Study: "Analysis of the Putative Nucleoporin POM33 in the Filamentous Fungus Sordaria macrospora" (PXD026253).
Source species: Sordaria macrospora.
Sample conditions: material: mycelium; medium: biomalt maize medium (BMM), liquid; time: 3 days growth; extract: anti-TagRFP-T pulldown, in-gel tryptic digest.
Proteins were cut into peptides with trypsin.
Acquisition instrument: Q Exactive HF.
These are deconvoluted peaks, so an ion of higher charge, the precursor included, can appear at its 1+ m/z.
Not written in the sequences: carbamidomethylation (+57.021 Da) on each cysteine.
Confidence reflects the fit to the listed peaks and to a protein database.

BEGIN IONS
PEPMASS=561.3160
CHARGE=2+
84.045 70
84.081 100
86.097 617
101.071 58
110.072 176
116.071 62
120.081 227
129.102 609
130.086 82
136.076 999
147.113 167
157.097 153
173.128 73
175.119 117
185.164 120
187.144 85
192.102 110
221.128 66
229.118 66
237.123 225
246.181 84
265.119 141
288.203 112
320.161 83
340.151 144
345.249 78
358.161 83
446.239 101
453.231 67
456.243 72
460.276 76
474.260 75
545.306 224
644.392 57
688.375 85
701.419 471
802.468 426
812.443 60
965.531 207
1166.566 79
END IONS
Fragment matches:
y1 +K	147.11
y2 +V	246.18
y3 +V	345.25
y4 +D	460.28
y6 +AI	644.39
y7 +G	701.42
y8 +T	802.47
y9 +Y	965.53
b2 +GV	157.10
b3 +Y	320.16
y1-NH3	130.09
y9-H2O 2+	474.26
a2	129.10
int. ID	229.12
int. YT-CO	237.12
int. YT	265.12
immonium K-NH3	84.08
immonium L/I	86.10
immonium Y	136.08
Best hit: GVYTGAIDVVK (0.99)
Theoretical neutral mass: 1120.6128 Da
Error: +4.1 ppm
Matched intensity: 68%
Bonds covered: 8 of 10
Protein match: Mitochondrial carnitine carrier (SMACR_00798, A0A8S9A0L0)
Residues: 82-92
Protein's organism: Sordaria macrospora
Measured neutral mass: 1120.617 Da
Order taken from the database: G1-V2, A6-I7